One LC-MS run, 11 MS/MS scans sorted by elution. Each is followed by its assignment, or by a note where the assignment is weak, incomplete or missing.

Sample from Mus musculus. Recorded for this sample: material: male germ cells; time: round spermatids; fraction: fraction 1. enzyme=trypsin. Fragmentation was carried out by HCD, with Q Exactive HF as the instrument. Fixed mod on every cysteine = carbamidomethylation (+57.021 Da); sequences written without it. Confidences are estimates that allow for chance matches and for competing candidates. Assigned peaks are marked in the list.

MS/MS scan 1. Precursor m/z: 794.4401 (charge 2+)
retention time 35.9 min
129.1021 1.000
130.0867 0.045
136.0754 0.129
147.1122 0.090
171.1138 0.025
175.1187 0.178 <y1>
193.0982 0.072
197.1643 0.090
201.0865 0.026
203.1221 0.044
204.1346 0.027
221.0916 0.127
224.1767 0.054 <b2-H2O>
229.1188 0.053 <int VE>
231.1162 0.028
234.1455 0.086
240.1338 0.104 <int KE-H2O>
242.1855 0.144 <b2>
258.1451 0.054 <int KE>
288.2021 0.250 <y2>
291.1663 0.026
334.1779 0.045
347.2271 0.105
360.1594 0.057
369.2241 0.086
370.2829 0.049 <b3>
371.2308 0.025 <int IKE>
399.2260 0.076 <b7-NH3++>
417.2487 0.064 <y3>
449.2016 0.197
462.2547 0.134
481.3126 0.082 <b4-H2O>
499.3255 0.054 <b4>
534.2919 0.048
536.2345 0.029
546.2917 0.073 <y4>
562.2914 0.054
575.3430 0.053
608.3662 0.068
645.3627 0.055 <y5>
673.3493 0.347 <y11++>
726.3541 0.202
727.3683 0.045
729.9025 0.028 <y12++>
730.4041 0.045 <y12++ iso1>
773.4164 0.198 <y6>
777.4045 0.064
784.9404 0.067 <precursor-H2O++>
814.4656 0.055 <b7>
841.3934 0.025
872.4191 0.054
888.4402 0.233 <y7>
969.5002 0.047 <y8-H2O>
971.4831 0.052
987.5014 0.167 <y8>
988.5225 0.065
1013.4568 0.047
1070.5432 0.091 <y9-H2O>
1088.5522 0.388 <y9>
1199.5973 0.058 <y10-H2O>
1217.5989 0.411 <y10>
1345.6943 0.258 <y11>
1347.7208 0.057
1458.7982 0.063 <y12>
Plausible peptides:
* KIKETVDQVEELR with an M+1 precursor (almost certain)
Formula: C68H119N19O24
Calculated monoisotopic mass: 1585.8675 Da
Organism: Mus musculus
Order not fixed by the main ion series: none

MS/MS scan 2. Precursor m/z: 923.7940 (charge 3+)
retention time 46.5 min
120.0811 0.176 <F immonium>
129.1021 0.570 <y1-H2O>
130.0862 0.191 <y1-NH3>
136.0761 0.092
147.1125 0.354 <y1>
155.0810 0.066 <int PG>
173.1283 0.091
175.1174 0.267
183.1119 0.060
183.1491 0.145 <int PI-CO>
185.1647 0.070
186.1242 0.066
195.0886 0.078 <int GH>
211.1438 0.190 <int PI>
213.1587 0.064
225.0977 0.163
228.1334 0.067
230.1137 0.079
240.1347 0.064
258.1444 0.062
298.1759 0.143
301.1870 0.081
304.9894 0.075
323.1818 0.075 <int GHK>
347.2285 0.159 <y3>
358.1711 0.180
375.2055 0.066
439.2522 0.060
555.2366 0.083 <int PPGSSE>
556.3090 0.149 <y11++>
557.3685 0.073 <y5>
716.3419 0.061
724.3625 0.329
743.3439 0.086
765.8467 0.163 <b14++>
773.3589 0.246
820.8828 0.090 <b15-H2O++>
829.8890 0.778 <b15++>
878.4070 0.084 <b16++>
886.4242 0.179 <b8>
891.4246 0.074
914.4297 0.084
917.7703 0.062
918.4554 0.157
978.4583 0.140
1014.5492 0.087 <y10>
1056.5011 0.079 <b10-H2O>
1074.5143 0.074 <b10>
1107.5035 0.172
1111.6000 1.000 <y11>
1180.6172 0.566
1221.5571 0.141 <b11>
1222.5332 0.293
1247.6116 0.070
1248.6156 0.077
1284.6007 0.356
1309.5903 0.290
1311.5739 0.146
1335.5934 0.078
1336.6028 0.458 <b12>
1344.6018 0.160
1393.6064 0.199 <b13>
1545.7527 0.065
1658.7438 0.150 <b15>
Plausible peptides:
* RSEAEEAITSFN[+0.9840]GHKPPGSSEPITVK (highly likely)
Formula: C119H189N33O43
Calculated monoisotopic mass: 2768.3617 Da
Organism: Mus musculus
Order not fixed by the main ion series: R1-I8, T9-S10, P17-E21, P22-I23, T24-V25

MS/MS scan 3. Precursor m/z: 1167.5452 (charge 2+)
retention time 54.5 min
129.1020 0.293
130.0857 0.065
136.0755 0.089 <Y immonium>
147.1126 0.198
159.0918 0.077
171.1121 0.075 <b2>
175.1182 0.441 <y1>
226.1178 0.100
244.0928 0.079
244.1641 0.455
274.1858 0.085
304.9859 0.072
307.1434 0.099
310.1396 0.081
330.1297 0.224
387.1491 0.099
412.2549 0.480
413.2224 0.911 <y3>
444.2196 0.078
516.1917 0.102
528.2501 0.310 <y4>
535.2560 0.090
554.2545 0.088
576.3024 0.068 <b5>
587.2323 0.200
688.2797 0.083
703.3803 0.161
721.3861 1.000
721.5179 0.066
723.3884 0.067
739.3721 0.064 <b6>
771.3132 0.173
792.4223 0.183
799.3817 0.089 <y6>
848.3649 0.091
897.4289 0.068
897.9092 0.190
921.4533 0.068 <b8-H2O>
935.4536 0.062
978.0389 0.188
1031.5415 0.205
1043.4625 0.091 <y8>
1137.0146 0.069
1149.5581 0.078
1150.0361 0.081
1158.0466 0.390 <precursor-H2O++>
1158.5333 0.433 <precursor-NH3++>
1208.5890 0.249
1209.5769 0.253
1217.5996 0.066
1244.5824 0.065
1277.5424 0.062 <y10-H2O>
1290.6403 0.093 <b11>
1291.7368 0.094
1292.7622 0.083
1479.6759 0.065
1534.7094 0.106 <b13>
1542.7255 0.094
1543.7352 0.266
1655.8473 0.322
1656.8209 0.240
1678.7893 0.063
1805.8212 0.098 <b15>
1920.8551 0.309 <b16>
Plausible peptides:
* GLEYLYLSVHDEDRDDHTR with an M+1 precursor (more likely than not)

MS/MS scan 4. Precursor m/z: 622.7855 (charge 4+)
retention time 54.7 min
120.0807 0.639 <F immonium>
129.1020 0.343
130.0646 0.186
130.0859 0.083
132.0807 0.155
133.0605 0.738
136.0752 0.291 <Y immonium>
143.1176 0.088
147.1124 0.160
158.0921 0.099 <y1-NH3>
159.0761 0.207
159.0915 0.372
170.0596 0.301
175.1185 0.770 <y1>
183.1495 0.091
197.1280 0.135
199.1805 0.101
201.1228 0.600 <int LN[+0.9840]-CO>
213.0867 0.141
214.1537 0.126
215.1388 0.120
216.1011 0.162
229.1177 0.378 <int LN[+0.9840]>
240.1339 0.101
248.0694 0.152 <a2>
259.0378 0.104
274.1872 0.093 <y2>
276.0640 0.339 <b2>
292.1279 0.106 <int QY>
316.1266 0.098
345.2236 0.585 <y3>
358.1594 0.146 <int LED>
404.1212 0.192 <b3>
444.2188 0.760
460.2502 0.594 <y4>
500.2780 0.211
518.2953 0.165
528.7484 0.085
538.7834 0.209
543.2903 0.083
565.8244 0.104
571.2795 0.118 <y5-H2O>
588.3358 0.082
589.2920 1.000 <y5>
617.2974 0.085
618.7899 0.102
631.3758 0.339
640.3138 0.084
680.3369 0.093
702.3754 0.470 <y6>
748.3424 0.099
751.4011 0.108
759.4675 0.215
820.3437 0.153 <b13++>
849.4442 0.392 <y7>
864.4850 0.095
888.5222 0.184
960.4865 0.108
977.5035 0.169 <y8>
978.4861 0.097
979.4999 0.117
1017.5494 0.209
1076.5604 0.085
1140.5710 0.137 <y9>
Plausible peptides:
* DCQLN[+0.9840]AHKDHQYQFLEDAVR (highly likely)
Formula: C106H158N32O36S
Calculated monoisotopic mass: 2487.1237 Da
Organism: Mus musculus
Order not fixed by the main ion series: D1-C2, L4-Q11

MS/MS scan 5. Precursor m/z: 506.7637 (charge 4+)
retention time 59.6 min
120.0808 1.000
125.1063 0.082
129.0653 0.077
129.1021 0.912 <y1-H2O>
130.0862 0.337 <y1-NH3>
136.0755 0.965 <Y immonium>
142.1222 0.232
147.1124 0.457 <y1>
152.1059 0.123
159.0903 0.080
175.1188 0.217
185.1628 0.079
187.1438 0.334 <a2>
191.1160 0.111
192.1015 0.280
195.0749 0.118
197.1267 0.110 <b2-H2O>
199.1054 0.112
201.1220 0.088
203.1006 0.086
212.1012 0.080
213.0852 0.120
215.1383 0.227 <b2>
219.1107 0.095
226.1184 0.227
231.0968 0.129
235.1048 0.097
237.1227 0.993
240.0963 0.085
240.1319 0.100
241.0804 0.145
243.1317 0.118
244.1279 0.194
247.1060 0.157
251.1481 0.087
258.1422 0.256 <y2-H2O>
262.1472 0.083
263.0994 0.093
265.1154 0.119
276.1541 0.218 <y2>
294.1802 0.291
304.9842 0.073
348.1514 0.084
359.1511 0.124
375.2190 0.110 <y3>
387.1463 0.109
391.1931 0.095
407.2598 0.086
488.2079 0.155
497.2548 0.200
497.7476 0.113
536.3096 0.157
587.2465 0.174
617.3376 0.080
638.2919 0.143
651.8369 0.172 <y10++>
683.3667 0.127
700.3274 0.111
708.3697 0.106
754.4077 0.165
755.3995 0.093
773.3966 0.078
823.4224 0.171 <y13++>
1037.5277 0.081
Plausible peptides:
* LTYTEIHQEYKELVEK with an M+1 precursor (highly likely)
Formula: C92H143N21O30
Calculated monoisotopic mass: 2022.0310 Da
Organism: Mus musculus
Order not fixed by the main ion series: L1-T2, T4-I6, H7-L13

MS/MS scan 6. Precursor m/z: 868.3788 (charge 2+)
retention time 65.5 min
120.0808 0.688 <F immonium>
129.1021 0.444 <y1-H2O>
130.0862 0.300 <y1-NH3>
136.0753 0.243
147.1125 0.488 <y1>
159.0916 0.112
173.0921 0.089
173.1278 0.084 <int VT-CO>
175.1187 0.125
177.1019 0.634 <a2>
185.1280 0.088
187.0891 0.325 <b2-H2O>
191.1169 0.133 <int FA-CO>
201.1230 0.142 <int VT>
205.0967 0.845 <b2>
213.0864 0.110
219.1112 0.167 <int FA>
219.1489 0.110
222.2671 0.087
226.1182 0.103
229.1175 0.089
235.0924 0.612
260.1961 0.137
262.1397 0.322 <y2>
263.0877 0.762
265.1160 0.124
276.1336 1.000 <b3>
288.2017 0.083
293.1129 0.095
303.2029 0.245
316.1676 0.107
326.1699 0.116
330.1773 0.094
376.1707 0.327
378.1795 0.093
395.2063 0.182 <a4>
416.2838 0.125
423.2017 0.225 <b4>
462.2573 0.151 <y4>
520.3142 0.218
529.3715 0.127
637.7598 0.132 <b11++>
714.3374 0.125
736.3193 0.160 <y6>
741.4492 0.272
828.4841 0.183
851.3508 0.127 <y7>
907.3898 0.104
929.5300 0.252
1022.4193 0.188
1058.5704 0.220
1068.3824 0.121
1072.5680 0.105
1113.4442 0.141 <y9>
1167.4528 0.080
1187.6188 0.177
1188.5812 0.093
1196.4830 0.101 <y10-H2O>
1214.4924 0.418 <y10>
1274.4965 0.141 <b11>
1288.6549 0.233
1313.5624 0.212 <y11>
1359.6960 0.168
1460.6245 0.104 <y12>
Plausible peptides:
* GFAFVTFDDHDTVDK with a sodium ion in place of a proton (+21.982 Da); the site is not settled (highly likely)

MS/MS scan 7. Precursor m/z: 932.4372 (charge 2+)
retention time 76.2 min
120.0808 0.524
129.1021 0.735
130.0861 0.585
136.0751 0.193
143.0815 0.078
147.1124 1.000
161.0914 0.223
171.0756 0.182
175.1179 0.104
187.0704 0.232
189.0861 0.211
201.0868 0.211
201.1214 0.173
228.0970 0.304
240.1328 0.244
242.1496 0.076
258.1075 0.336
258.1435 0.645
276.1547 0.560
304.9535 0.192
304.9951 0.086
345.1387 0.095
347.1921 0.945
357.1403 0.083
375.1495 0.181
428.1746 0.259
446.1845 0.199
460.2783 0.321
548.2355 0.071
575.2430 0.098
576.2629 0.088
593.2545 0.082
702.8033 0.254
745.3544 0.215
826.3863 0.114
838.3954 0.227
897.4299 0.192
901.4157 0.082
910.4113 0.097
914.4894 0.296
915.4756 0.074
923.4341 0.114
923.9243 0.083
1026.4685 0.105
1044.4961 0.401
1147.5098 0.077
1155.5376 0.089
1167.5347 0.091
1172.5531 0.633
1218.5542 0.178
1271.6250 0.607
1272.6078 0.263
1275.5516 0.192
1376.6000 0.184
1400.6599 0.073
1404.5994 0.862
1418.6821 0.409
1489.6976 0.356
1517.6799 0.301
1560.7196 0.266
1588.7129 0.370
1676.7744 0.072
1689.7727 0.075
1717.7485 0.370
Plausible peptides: none found

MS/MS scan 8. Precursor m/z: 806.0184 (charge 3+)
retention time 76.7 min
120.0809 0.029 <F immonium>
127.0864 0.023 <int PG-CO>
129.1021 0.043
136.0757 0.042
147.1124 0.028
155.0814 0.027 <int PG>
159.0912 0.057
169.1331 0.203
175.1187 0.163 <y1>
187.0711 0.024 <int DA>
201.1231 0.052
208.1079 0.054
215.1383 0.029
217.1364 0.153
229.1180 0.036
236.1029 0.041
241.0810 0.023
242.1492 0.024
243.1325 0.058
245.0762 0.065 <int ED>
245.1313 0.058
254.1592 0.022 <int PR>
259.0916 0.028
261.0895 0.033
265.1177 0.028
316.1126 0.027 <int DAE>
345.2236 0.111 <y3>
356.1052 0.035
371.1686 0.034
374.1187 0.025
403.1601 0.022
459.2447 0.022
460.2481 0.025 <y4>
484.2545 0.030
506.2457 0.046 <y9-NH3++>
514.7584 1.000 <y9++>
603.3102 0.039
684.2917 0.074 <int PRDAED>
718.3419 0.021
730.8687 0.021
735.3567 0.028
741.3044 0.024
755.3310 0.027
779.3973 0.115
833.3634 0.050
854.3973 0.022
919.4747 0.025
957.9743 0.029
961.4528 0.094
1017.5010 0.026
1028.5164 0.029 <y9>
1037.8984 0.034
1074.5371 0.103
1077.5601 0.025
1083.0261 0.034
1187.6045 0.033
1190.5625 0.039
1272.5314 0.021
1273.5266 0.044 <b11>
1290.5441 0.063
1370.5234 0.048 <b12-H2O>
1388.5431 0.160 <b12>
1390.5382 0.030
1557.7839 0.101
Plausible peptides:
* NPPGFAFVEFEDPRDAEDAVR and a calcium ion in place of two protons (+37.947 Da), position not fixed by the fragments (about even)

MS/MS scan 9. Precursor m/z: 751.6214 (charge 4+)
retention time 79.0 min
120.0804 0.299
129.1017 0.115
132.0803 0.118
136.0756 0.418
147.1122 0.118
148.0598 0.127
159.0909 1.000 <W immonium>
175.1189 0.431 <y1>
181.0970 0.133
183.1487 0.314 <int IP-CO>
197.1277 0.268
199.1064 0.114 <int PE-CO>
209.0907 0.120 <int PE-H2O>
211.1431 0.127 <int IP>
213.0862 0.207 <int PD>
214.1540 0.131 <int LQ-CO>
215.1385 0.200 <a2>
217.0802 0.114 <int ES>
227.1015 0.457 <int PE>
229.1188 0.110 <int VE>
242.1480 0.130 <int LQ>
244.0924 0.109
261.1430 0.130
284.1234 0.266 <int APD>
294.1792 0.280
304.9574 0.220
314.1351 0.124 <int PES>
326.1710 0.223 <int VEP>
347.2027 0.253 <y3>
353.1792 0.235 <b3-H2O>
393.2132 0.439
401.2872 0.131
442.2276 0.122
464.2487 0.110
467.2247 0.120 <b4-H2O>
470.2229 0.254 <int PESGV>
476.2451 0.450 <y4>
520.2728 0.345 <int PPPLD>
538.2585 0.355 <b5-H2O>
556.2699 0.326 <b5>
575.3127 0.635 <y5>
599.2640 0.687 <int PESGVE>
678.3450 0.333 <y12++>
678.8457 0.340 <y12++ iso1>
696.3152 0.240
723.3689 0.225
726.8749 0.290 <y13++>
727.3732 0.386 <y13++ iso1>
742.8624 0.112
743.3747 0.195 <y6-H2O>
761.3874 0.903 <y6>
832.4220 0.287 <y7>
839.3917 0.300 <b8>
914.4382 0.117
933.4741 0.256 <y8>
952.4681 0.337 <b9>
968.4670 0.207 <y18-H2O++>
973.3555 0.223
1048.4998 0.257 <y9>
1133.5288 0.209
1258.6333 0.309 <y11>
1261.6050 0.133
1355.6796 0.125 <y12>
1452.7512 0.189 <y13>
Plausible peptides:
* ELQNAPDAIPESGVEPPPLDTAWVEATR with an M+1 precursor (almost certain)
Formula: C132H204N34O46
Calculated monoisotopic mass: 3001.4669 Da
Organism: Mus musculus
Order not fixed by the main ion series: E1-A5, P6-A8, P10-E15, P18-L19, A26-T27

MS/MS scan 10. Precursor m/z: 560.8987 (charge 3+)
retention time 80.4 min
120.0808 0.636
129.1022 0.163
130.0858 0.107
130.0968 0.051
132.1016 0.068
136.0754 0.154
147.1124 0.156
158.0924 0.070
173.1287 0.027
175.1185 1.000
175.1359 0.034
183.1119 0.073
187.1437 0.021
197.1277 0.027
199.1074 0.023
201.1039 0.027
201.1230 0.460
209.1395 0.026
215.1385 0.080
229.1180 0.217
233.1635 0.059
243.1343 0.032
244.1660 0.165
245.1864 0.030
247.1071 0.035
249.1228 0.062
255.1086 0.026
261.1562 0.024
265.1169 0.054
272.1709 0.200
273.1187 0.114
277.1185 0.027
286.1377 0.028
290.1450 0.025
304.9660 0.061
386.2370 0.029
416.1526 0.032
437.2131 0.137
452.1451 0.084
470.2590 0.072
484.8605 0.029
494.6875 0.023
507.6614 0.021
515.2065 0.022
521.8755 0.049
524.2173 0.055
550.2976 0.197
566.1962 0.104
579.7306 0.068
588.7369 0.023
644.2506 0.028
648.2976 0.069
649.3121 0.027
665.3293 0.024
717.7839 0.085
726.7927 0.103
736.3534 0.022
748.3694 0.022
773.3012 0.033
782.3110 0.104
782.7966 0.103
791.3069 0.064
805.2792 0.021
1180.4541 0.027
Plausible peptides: no confident match

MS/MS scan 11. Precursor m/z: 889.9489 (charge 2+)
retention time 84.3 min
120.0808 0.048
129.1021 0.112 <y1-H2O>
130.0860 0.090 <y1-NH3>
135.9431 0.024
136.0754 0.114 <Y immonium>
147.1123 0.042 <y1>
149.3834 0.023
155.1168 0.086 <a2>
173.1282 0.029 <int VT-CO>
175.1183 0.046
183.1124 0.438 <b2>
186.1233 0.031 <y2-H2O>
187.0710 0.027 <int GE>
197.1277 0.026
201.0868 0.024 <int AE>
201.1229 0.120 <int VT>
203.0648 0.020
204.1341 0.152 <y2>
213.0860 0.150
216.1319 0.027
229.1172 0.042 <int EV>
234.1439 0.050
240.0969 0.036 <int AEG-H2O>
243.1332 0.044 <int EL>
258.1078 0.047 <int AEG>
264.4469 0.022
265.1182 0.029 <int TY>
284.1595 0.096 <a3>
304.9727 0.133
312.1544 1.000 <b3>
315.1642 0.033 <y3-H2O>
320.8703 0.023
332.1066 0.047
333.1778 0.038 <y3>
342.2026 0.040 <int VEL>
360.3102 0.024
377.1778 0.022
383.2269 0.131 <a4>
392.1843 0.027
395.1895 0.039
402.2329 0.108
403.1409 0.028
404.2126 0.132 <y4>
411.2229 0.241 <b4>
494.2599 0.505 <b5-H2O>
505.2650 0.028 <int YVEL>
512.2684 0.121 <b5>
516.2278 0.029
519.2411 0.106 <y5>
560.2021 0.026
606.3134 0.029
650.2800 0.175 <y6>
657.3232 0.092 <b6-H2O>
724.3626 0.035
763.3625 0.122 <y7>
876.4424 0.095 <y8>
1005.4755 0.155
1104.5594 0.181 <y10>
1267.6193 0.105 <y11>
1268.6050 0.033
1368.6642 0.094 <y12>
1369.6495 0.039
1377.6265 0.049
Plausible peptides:
* [+26.0157]-VGEVTYVELLMDAEGK (highly likely)
Calculated monoisotopic mass: 1777.8808 Da
Organism: Mus musculus
Order not fixed by the main ion series: V1-G2, V7-E8